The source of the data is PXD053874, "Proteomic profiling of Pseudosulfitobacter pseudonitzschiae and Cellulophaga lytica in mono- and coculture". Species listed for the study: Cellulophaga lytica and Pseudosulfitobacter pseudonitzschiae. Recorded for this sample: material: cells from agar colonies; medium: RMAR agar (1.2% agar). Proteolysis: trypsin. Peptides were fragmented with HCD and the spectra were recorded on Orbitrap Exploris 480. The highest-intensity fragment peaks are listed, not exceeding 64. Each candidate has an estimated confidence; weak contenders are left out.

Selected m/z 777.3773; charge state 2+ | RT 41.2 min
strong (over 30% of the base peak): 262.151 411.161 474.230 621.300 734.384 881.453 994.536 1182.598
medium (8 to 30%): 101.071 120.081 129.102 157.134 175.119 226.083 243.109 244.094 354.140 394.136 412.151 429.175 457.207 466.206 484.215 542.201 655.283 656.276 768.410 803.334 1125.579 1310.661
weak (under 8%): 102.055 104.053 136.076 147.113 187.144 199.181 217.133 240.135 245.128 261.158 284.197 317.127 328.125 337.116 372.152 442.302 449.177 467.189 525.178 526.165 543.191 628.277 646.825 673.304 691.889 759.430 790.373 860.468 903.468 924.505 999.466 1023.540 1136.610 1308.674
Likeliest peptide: ENQGMLFIFPDSR - 0.99
Modified residues: none; Elemental formula: C69H104N18O21S; Error: +3.6 ppm; Cleavages seen: 10 of 12; From protein: DUF192 domain-containing protein (Celly_2298, F0RGC7); Protein positions: 79-91; Observed mass: 1552.740 Da; Stretches of unproven order: E1-N2, P10-D11
Peak identities:
* 175.119 = y1 +R
* 262.151 = y2 +S
* 474.230 = y4 +PD
* 621.300 = y5 +F
* 734.384 = y6 +I
* 881.453 = y7 +F
* 994.536 = y8 +L
* 1125.579 = y9 +M
* 1182.598 = y10 +G
* 1310.661 = y11 +Q
* 244.094 = b2 +EN
* 372.152 = b3 +Q
* 429.175 = b4 +G
* 673.304 = b6 +ML
* 245.128 = y2-NH3
* 457.207 = y4-NH3
* 646.825 = y11-H2O^2
* 226.083 = b2-H2O
* 354.140 = b3-H2O
* 411.161 = b4-H2O
* 412.151 = b4-NH3
* 542.201 = b5-H2O
* 543.191 = b5-NH3
* 655.283 = b6-H2O
* 656.276 = b6-NH3
* 803.334 = b7-NH3
* 102.055 = a1
* 243.109 = int(NQ)
* 261.158 = int(LF)
* 317.127 = int(QGM)
* 101.071 = Imm-Q
* 104.053 = Imm-M
* 120.081 = Imm-F